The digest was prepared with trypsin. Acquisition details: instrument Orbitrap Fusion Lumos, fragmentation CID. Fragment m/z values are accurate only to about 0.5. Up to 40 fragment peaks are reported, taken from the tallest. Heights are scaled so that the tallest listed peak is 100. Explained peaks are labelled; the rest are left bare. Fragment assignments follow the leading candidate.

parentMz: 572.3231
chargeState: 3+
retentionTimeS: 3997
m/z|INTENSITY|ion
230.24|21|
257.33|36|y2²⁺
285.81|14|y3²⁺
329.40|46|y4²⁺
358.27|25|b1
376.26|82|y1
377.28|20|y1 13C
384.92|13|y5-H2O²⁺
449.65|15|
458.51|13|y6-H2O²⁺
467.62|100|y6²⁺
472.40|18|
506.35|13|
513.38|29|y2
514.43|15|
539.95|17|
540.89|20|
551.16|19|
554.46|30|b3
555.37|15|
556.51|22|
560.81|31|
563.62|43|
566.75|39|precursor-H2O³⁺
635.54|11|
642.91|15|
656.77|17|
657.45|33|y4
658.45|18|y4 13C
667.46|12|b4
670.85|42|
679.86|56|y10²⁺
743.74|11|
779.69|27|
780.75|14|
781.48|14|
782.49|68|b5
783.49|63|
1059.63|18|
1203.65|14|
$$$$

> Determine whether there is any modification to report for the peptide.
Yes, it has a TMT 6/10/11-plex tag on the N-terminus and a TMT 6/10/11-plex tag on K11.

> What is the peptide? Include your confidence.
[+229.1629]-QPVLDFESGHK[+229.1629] - high, 99%

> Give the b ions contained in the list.
b1, b3, b4 and b5.